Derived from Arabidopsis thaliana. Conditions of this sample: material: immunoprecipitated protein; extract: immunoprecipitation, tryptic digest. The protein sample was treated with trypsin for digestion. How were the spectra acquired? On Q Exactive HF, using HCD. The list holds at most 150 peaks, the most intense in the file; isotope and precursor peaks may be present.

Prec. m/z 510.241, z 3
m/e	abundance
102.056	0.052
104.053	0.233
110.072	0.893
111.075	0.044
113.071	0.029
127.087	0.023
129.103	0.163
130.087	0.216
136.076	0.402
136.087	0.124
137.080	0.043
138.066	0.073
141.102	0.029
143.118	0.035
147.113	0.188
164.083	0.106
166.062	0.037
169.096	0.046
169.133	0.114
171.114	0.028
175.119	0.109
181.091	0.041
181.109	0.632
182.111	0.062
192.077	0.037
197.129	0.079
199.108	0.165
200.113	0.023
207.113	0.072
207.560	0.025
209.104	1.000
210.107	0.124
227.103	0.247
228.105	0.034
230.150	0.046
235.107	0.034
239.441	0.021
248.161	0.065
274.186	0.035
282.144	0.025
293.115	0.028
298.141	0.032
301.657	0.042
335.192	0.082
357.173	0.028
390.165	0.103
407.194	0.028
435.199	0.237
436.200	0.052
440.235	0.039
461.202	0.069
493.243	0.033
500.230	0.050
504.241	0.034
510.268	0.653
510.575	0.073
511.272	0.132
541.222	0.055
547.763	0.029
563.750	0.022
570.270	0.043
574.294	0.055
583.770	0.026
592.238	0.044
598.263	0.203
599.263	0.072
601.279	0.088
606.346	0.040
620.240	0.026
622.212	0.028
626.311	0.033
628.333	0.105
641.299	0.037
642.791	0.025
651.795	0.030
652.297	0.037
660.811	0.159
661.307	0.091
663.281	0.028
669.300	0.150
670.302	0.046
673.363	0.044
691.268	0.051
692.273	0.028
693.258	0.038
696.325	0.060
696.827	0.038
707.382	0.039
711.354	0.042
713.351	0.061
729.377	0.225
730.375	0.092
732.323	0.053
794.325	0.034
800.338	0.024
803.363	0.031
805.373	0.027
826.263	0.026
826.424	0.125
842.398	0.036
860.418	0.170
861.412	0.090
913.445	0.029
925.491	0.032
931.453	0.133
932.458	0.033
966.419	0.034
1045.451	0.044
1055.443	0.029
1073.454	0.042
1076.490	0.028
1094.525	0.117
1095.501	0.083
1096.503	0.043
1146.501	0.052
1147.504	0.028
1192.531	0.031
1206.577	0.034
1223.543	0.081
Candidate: no reliable match